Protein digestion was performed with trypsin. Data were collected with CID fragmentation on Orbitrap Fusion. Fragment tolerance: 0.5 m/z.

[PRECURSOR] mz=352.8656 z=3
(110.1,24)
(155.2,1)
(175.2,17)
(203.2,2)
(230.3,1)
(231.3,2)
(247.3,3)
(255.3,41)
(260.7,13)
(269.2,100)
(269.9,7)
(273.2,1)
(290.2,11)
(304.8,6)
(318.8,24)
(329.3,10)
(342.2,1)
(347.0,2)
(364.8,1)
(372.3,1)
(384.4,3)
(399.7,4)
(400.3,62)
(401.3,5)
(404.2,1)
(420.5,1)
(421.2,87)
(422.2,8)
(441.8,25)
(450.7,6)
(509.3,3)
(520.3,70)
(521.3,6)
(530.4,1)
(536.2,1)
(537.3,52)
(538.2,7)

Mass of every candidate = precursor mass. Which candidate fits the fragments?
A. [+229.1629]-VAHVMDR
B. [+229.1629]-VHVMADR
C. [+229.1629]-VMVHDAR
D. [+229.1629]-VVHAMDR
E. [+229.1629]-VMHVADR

The answer is A. Matching b and y ions: 13 for A, 6 for B, 4 for C, 8 for D and 7 for E.

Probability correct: 99%
Peak assignments: b3++ (269.2); y3 (421.2); y4 (520.3); b2 (400.3); b3 (537.3); b6++ (441.8); b4++ (318.8); Imm-H (110.1); y1 (175.2); y4++ (260.7); y2 (290.2); b1 (329.3); y3 13C (422.2); b3 13C (538.2); y4 13C (521.3); b2 13C (401.3); b5++ (384.4); a3 (509.3)